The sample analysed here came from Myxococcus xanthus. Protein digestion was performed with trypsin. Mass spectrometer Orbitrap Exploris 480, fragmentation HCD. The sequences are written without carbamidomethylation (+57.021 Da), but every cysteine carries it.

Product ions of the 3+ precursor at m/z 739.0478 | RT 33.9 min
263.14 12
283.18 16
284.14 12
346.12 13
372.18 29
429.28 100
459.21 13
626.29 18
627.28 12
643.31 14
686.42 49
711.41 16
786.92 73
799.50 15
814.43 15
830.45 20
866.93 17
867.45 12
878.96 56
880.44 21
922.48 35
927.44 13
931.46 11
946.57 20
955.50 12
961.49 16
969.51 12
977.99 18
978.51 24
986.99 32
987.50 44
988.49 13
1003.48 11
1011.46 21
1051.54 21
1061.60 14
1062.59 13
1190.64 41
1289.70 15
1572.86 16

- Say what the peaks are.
  m/z 429.28: y(4)
m/z 686.42: y(7) +GTV
m/z 799.50: y(8) +L
m/z 946.57: y(9) +F
m/z 1061.60: y(10) +D
m/z 1190.64: y(11) +E
m/z 1289.70: y(12) +V
m/z 1572.86: y(14) +PW
m/z 786.92: y(14)^2+
m/z 830.45: y(15)^2+ +S
m/z 878.96: y(16)^2+ +P
m/z 922.48: y(17)^2+ +S
m/z 986.99: y(18)^2+ +E
m/z 1051.54: y(19)^2+ +E
m/z 372.18: b(3) +LEE
m/z 459.21: b(4) +S
m/z 977.99: y(18)-H2O^2+
m/z 283.18: internal-PGK
m/z 284.14: internal-PW
m/z 346.12: internal-EES
m/z 627.28: internal-PWVED

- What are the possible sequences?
  LEESPSPWVEDFLGTVPGKK
Estimated confidence: 99%
Other possibilities: nothing close